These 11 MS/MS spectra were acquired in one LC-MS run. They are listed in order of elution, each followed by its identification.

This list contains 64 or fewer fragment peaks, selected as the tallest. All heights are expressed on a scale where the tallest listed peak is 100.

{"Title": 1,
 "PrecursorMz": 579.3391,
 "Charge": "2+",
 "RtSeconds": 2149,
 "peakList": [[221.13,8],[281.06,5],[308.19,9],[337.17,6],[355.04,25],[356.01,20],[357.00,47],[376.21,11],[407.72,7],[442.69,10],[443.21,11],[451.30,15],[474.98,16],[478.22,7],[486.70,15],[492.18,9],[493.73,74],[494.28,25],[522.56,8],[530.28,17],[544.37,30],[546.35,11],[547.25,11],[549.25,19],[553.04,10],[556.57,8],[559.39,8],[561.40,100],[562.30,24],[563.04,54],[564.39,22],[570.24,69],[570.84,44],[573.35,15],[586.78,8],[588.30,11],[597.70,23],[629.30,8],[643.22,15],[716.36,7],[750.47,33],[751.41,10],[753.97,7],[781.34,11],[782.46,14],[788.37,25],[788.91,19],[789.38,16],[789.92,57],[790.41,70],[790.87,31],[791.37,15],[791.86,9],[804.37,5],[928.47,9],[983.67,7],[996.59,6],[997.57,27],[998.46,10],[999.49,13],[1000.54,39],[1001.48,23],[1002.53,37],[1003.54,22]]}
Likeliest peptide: (tmtpro)-AGHSLGGVR (confidence 0.85); else anything else (confidence 0.15)
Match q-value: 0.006
Source protein: Adenosylcobinamide kinase (KY5_2157, A0A291Q6Q4)
Protein positions: 59-67
Residues whose order the peaks leave open: G2-H3, S4-V8
Identified fragments:
* 376.21 = b1
* 588.30 = y6
* 629.30 = a4
* 782.46 = y8
* 983.67 = b8

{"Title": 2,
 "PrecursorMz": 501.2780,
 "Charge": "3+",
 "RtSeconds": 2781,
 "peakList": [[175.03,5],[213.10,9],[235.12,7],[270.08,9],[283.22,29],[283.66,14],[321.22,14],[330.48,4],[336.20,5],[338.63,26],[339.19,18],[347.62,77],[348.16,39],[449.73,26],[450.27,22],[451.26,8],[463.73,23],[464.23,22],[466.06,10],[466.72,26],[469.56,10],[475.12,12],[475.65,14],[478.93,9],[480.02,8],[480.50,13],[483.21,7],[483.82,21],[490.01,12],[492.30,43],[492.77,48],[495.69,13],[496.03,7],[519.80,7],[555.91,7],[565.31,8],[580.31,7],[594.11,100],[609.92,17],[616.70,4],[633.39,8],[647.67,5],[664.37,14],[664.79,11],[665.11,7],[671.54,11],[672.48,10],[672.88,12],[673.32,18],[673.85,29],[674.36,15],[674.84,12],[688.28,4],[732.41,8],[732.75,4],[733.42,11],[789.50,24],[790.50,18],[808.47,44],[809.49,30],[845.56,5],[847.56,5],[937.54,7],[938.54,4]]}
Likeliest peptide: (tmtpro)-QFLDEPHRR (confidence 0.99)
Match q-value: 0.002
Source protein: Transcription regulator [contains diacylglycerol kinase catalytic domain] (KY5_5369c, A0A291QFT3)
Protein positions: 187-195
Residues whose order the peaks leave open: Q1-F2, L3-D4, P6-R8
Identified fragments:
* 175.03 = y1
* 283.22 = y4²⁺
* 347.62 = y5²⁺
* 450.27 = y3-H2O
* 451.26 = y3-H2O isotope
* 469.56 = b5²⁺
* 565.31 = y4
* 580.31 = b2
* 664.37 = b8²⁺
* 808.47 = b4
* 937.54 = b5
* 938.54 = b5 isotope

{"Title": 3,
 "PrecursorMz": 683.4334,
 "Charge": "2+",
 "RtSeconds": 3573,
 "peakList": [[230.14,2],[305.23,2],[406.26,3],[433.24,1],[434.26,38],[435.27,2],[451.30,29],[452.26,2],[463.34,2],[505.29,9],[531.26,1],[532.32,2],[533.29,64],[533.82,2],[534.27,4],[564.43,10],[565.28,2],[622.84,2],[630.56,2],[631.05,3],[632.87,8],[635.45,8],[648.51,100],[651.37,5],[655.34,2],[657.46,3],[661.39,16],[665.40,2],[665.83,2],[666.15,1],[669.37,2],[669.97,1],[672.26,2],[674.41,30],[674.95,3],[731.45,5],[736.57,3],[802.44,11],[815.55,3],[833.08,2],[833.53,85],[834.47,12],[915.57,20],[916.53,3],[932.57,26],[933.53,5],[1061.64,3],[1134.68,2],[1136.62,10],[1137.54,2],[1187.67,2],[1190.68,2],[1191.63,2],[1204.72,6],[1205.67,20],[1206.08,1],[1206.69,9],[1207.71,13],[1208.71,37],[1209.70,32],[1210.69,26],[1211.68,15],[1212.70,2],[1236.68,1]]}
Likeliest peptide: (tmtpro)-EVPTAIK(tmtpro) (confidence 0.99)
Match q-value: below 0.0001
Source protein: CTP synthase (pyrG, A0A291Q5H8)
Protein positions: 227-233
Residues whose order the peaks leave open: none
Identified fragments:
* 406.26 = a1
* 434.26 = b1
* 435.27 = b1 isotope
* 451.30 = y1
* 452.26 = y1 isotope
* 505.29 = a2
* 533.29 = b2
* 564.43 = y2
* 565.28 = y2 isotope
* 630.56 = b3
* 635.45 = y3
* 674.41 = parent-H2O²⁺
* 731.45 = b4
* 736.57 = y4
* 802.44 = b5
* 815.55 = y5-H2O
* 833.53 = y5
* 834.47 = y5 isotope
* 915.57 = b6
* 916.53 = b6 isotope
* 932.57 = y6
* 933.53 = y6 isotope

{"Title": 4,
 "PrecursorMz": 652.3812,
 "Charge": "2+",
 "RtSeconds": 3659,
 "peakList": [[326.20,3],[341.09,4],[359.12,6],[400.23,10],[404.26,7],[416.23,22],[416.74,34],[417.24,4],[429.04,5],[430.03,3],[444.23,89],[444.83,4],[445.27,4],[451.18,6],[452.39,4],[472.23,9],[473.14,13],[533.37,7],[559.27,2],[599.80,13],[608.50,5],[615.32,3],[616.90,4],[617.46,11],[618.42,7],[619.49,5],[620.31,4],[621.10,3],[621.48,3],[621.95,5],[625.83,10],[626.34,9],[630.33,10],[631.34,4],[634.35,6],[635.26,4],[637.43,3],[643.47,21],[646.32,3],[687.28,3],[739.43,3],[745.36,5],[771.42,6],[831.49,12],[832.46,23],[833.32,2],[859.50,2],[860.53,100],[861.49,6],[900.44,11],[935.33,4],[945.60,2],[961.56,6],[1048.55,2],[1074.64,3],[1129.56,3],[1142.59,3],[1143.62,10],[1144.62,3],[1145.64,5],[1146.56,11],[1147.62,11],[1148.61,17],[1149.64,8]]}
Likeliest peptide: (tmtpro)-VELVDTPAR (confidence 0.99)
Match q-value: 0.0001
Source protein: GPP34 family phosphoprotein (KY5_7595c, A0A291QMC8)
Protein positions: 117-125
Residues whose order the peaks leave open: P7-A8
Identified fragments:
* 326.20 = y3-NH3
* 404.26 = b1
* 444.23 = y4
* 533.37 = b2
* 559.27 = y5
* 643.47 = parent-H2O²⁺
* 646.32 = b3
* 771.42 = y7
* 832.46 = a5
* 860.53 = b5
* 861.49 = b5 isotope
* 900.44 = y8
* 961.56 = b6
* 1129.56 = b8

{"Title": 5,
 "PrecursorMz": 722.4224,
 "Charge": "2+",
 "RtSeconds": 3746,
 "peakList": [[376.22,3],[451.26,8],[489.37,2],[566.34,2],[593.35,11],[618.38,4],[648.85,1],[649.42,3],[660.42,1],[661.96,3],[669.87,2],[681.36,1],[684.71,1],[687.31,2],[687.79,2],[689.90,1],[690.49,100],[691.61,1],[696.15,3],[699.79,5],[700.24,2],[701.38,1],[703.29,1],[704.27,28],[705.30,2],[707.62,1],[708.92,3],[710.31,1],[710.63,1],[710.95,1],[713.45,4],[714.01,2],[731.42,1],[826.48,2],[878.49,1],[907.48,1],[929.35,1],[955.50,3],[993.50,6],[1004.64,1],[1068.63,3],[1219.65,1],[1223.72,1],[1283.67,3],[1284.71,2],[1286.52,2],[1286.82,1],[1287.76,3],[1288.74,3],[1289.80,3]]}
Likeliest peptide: (tmtpro)-AIELM(ox)DK(tmtpro) (confidence 0.90)
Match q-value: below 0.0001
Residues whose order the peaks leave open: none
Identified fragments:
* 376.22 = b1
* 451.26 = y1
* 489.37 = b2
* 566.34 = y2
* 618.38 = b3
* 731.42 = b4
* 826.48 = y4
* 878.49 = b5
* 955.50 = y5
* 993.50 = b6
* 1068.63 = y6

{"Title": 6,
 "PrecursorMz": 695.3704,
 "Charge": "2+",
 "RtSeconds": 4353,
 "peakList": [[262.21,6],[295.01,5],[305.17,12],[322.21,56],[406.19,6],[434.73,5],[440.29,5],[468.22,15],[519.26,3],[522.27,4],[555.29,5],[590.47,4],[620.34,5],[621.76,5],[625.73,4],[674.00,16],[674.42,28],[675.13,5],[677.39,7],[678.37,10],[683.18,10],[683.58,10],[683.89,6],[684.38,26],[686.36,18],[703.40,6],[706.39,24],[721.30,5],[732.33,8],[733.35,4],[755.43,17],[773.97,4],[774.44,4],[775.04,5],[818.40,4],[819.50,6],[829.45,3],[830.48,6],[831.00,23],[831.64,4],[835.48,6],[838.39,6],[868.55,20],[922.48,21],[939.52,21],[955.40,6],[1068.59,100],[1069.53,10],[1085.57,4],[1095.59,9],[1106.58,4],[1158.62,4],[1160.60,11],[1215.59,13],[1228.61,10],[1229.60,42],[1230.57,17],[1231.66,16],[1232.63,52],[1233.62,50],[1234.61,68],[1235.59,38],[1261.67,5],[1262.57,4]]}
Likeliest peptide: (tmtpro)-YSEALAEFR (confidence 0.99)
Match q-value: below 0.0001
Residues whose order the peaks leave open: none
Identified fragments:
* 305.17 = y2-NH3
* 322.21 = y2
* 440.29 = a1
* 468.22 = b1
* 522.27 = y4
* 555.29 = b2
* 684.38 = b3
* 686.36 = parent-H2O²⁺
* 706.39 = y6
* 755.43 = b4
* 818.40 = y7-NH3
* 835.48 = y7
* 868.55 = b5
* 922.48 = y8
* 939.52 = b6
* 1068.59 = b7
* 1069.53 = b7 isotope
* 1215.59 = b8

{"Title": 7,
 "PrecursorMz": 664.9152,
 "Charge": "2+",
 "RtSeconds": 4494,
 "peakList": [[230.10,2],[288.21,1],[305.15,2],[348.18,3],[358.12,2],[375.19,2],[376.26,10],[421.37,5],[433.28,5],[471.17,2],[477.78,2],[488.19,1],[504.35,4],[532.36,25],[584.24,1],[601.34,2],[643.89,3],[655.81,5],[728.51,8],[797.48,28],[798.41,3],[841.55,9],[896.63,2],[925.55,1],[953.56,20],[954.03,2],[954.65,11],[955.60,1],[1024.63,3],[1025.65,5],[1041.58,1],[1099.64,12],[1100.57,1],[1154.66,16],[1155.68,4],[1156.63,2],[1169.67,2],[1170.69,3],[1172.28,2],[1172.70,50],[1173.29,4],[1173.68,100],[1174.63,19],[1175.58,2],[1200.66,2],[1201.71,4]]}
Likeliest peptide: (tmtpro)-AGVPVLLAER (confidence 0.99)
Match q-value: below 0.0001
Source protein: Monooxygenase (KY5_6676, A0A291QJQ1)
Protein positions: 26-35
Residues whose order the peaks leave open: P4-V5
Identified fragments:
* 348.18 = a1
* 358.12 = y3-NH3
* 375.19 = y3
* 376.26 = b1
* 433.28 = b2
* 471.17 = y4-NH3
* 504.35 = a3
* 532.36 = b3
* 728.51 = b5
* 797.48 = y7
* 798.41 = y7 isotope
* 841.55 = b6
* 896.63 = y8
* 953.56 = y9
* 954.65 = b7
* 955.60 = b7 isotope
* 1025.65 = b8
* 1154.66 = b9
* 1155.68 = b9 isotope

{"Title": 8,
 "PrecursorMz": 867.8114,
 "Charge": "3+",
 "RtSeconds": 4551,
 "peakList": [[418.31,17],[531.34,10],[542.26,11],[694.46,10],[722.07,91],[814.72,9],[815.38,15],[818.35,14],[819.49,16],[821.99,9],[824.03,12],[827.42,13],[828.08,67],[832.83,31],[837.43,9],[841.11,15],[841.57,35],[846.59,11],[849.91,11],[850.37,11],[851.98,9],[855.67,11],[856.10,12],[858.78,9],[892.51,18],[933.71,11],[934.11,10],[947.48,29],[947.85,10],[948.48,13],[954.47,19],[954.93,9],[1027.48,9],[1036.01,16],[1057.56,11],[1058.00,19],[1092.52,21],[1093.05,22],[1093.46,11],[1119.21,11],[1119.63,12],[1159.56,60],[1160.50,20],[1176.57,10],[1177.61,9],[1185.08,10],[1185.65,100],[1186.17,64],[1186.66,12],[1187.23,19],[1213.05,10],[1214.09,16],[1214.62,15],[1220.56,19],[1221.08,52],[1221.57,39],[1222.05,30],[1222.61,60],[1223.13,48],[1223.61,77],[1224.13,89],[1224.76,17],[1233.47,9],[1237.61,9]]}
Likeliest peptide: (tmtpro)-ILYGMQK(tmtpro)PDEGTITVDGR (confidence 0.90)
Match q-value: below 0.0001
Source protein: ABC transporter ATP-binding protein (KY5_5019, A0A291QEU7)
Protein positions: 32-49
Residues whose order the peaks leave open: G4-K7, P8-D9, G11-D16
Identified fragments:
* 418.31 = b1
* 531.34 = b2
* 694.46 = b3
* 722.07 = b7²⁺
* 818.35 = y8
* 828.08 = b9²⁺
* 892.51 = b10²⁺
* 947.48 = y9
* 954.47 = y15²⁺
* 1036.01 = y16²⁺
* 1093.05 = y17²⁺
* 1159.56 = y11
* 1160.50 = y11 isotope
* 1185.65 = b16²⁺
* 1214.09 = b17²⁺

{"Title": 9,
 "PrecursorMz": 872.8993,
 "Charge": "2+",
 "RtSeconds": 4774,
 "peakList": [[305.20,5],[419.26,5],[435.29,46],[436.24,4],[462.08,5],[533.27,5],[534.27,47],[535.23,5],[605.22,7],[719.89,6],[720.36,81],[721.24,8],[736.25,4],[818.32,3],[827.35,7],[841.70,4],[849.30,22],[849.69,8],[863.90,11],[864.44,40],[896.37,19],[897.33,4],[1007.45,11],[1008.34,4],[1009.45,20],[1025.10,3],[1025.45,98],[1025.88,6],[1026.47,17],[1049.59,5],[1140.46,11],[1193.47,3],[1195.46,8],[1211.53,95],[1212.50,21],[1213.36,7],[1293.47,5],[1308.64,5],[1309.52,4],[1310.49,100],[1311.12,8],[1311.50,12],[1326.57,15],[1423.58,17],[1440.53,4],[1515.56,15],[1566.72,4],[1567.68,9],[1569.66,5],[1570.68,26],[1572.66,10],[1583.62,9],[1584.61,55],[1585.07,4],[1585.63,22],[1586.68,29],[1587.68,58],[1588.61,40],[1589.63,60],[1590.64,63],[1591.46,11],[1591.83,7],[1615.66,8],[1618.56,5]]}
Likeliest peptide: (tmtpro)-NDADEC(cam)WDLFR (confidence 0.99)
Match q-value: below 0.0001
Residues whose order the peaks leave open: none
Identified fragments:
* 305.20 = y2-NH3
* 419.26 = b1
* 435.29 = y3
* 436.24 = y3 isotope
* 533.27 = y4-NH3
* 534.27 = b2
* 535.23 = b2 isotope
* 605.22 = b3
* 720.36 = b4
* 721.24 = b4 isotope
* 736.25 = y5
* 849.30 = b5
* 863.90 = parent-H2O²⁺
* 896.37 = y6
* 897.33 = y6 isotope
* 1007.45 = y7-H2O
* 1009.45 = b6
* 1025.45 = y7
* 1140.46 = y8
* 1193.47 = y9-H2O
* 1195.46 = b7
* 1211.53 = y9
* 1212.50 = y9 isotope
* 1293.47 = b8-NH3
* 1308.64 = y10-H2O
* 1310.49 = b8
* 1326.57 = y10
* 1423.58 = b9
* 1570.68 = b10

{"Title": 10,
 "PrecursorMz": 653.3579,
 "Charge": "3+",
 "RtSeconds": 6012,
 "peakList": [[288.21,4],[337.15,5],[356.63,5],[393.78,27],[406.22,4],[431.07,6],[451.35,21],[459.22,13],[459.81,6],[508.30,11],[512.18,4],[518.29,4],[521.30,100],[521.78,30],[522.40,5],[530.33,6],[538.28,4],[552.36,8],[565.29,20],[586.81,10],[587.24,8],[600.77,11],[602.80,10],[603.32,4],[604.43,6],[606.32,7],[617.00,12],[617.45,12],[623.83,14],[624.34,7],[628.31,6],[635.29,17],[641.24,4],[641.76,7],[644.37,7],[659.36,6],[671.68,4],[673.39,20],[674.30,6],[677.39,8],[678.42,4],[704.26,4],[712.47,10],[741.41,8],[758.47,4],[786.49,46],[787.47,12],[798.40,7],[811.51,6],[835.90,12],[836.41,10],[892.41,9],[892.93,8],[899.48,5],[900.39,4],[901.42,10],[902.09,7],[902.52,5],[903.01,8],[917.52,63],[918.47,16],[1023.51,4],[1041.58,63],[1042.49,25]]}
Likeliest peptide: (tmtpro)-AAPELMPDAVEELLR (confidence 0.99)
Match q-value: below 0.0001
Source protein: Putative cytochrome P450 hydroxylase (KY5_3091c, A0A291Q8T4)
Protein positions: 271-285
Residues whose order the peaks leave open: A1-E4, P7-D8, E12-L13
Identified fragments:
* 288.21 = y2
* 393.78 = b5²⁺
* 521.30 = y9²⁺
* 530.33 = y4
* 565.29 = b8²⁺
* 586.81 = y10²⁺
* 600.77 = b9²⁺
* 659.36 = y5
* 673.39 = b4
* 674.30 = b4 isotope
* 741.41 = y6-NH3
* 758.47 = y6
* 786.49 = b5
* 787.47 = b5 isotope
* 835.90 = b13²⁺
* 892.41 = b14²⁺
* 899.48 = b6-H2O
* 900.39 = b6-H2O isotope
* 917.52 = b6
* 918.47 = b6 isotope
* 1041.58 = y9
* 1042.49 = y9 isotope

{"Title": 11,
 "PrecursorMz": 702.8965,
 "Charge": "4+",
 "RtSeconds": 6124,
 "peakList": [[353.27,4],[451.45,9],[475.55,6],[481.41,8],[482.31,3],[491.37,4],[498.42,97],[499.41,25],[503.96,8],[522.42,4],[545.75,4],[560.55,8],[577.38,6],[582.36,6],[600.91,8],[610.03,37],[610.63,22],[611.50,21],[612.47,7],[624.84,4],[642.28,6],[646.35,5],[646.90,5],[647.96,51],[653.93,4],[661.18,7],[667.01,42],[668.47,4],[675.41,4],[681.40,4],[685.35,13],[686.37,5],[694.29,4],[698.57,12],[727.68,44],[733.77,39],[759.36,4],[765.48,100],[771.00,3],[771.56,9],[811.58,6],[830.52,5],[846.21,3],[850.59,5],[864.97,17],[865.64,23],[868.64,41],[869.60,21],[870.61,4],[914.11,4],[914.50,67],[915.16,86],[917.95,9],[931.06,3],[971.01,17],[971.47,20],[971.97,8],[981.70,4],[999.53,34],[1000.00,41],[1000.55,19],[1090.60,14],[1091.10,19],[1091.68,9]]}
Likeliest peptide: (tmtpro)-SAPFIEGIEGDHGNVIGLSLPLLR (confidence 0.90)
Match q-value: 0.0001
Source protein: Nucleoside triphosphate pyrophosphatase (KY5_5059c, A0A291QEY5)
Protein positions: 163-186
Residues whose order the peaks leave open: S1-N14, S19-L20, P21-R24
Identified fragments:
* 481.41 = y4-NH3
* 498.42 = y4
* 499.41 = y4 isotope
* 560.55 = b3 or b8²⁺
* 698.57 = y6
* 811.58 = y7
* 850.59 = y8-H2O
* 864.97 = b14²⁺
* 868.64 = y8
* 869.60 = y8 isotope
* 914.50 = b15²⁺
* 971.47 = b16²⁺
* 981.70 = y9
* 1000.00 = b17²⁺
* 1090.60 = b19-H2O²⁺

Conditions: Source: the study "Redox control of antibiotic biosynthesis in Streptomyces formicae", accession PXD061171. This one is from Streptomyces formicae. Sample details: material: whole-cell biomass; medium: SFM agar; time: 5 days growth. The digest was prepared with trypsin. Peptides were fragmented with CID and the spectra were recorded on Orbitrap Eclipse. Fragment tolerance: 0.5 m/z.